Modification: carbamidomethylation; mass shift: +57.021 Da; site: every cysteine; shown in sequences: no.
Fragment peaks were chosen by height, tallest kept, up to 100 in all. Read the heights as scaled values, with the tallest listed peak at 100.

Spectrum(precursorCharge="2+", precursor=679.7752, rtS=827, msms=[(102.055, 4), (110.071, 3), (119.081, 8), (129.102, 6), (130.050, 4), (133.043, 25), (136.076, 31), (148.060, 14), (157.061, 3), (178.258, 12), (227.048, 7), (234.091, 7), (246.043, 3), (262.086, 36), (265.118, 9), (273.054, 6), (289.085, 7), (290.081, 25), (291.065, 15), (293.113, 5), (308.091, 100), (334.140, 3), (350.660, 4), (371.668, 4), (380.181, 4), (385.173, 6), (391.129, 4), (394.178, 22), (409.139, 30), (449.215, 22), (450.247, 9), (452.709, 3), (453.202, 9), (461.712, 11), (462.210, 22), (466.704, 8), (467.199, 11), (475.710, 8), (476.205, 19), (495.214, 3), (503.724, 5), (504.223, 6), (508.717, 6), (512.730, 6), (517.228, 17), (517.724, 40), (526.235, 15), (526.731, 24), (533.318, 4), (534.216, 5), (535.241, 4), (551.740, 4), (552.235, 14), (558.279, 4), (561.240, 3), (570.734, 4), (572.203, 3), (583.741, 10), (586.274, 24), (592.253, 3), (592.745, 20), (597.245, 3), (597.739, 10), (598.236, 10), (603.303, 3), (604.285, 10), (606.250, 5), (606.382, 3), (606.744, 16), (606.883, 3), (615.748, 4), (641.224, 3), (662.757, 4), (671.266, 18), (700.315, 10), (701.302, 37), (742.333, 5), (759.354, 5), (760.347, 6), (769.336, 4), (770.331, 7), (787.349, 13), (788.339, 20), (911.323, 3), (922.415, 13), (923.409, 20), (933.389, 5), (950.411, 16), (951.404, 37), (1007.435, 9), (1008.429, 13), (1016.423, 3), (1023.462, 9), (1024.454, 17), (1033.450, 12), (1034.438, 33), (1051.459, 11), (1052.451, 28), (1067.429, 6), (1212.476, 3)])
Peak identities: 148.060 y1 +E, 308.091 y2 +C, 409.139 y3 +T, 572.203 y4 +Y, 293.113 b2 +YE, 449.215 b3 +R, 586.274 b4 +H, 700.315 b5 +N, 350.660 b5++, 787.349 b6 +S, 394.178 b6++, 950.411 b7 +Y, 475.710 b7++, 1051.459 b8 +T, 526.235 b8++, 606.250 b9++ +C, 130.050 y1-H2O, 290.081 y2-H2O, 391.129 y3-H2O, 641.224 y5-H2O, 769.336 b6-H2O, 385.173 b6-H2O++, 933.389 b7-NH3, 466.704 b7-H2O++, 467.199 b7-NH3++, 1033.450 b8-H2O, 1034.438 b8-NH3, 517.228 b8-H2O++, 517.724 b8-NH3++, 597.245 b9-H2O++, 597.739 b9-NH3++, 265.118 a2, 558.279 a4, 759.354 a6, 922.415 a7, 1023.462 a8, 671.266 precursor-NH3++, 234.091 internal-TC-CO, 262.086 internal-TC, 102.055 Imm-E, 110.071 Imm-H, 133.043 Imm-C(cam), 136.076 Imm-Y, 598.236 b9-NH3++ isotope
Leading candidate: YERHNSYTCE
Assignment confidence: very high, 99%
Mods: only the fixed ones | Calculated mass: 1357.5357 Da | Precursor error: +0.1 ppm | Share of listed intensity explained: 56% | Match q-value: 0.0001

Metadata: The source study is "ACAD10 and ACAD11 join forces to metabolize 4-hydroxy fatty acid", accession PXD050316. In terms of species, the sample is from Homo sapiens. The proteins underwent Glu-C digestion. Instrument and fragmentation method: Orbitrap Fusion Lumos, HCD.